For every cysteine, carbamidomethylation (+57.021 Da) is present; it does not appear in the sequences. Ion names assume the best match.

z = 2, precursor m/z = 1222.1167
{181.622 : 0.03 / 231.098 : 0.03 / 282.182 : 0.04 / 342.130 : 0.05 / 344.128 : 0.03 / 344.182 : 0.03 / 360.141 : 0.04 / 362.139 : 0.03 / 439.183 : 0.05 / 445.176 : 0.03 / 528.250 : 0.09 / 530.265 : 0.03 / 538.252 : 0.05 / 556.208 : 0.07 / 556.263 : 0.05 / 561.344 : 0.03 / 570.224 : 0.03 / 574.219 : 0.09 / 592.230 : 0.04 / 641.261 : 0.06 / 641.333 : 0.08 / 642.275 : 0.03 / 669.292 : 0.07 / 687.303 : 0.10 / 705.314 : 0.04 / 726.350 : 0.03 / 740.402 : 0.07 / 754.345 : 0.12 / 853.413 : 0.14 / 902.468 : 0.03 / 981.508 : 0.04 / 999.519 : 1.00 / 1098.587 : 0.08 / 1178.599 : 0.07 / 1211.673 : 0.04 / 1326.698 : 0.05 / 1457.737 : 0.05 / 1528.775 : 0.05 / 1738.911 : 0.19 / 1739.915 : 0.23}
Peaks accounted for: {"y_5": 561.344, "y_8 +PED": 902.468, "y_9 +P": 999.519, "y_10 +V": 1098.587, "y_11 +L": 1211.673, "y_12 +D": 1326.698, "y_13 +M": 1457.737, "y_14 +A": 1528.775, "y_16 +PI": 1738.911, "b_2 +ET": 231.098, "b_3 +E": 360.141, "b_5 +MT": 592.230, "b_6 +L": 705.314, "y_9-H2O": 981.508, "b_3-H2O": 342.130, "b_5-H2O": 574.219, "b_6-H2O": 687.303, "int(PIA)": 282.182, "int(TEM-H2O)": 344.128, "int(TEM)": 362.139, "int(PPED)": 439.183, "int(PIAMD)": 528.250, "int(PPEDM)": 570.224, "int(PPEDMA)": 641.261, "int(PIAMDL)": 641.333, "y_16 isotope": 1739.915}
Ranking:
  ETEMTLPIAMDLVPPEDMALVK (confidence 99%)
Molecular formula: C107H179N23O35S3; Calculated mass: 2442.2096 Da; Share of listed intensity explained: 76%

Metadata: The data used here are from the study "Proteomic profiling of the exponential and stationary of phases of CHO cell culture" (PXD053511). The origin of the sample is Cricetulus griseus. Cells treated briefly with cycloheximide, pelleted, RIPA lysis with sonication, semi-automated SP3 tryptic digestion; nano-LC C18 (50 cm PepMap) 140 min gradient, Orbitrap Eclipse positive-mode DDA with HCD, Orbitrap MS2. Proteolysis: trypsin. The instrument was Orbitrap Eclipse, and the fragmentation method was HCD.